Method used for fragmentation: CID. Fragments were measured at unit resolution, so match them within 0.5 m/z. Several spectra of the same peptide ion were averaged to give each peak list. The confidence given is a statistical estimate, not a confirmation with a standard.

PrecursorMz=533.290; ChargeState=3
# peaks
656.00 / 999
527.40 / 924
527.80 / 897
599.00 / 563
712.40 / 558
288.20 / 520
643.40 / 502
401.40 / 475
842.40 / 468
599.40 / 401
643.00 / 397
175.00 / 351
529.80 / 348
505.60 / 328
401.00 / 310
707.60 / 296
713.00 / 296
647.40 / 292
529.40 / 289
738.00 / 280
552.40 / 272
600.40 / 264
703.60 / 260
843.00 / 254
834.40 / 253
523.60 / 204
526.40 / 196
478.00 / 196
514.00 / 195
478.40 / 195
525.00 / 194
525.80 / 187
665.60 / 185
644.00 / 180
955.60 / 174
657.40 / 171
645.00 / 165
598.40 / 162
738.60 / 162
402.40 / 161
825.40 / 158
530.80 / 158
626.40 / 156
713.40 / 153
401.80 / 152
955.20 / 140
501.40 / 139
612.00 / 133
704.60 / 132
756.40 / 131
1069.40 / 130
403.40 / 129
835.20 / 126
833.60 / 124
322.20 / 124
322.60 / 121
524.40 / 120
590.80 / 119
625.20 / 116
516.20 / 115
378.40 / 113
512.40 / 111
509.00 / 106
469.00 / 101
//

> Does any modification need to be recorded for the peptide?
No, nothing to report.

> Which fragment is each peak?
- y1, 175.00
- y2, 288.20
- y5^2+, 322.20
- y3, 401.40
- b9^2+, 478.40
- y4-17, 512.40
- b10-18^2+, 526.40
- precursor-18^3+, 527.40
- y4, 529.40
- b11^2+, 599.00
- y5-17, 626.40
- y5, 643.40
- b12^2+, 656.00
- b13-18^2+, 703.60
- y12^2+, 707.60
- b13^2+, 712.40
- y6, 756.40
- b8, 842.40
- b9, 955.60
- b10, 1069.40

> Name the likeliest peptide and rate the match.
LAVANDEELNQLLR (99%)

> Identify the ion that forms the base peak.
m/z: 656.00 | Ion: b12^2+ | Description: the first 12 residues (LAVANDEELNQL), charge 2+

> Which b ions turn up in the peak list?
b8, b9, b10, b11, b12 and b13.

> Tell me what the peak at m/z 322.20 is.
The peak at m/z 322.20 is the ion y5^2+, which here means the last 5 residues (NQLLR), charge 2+.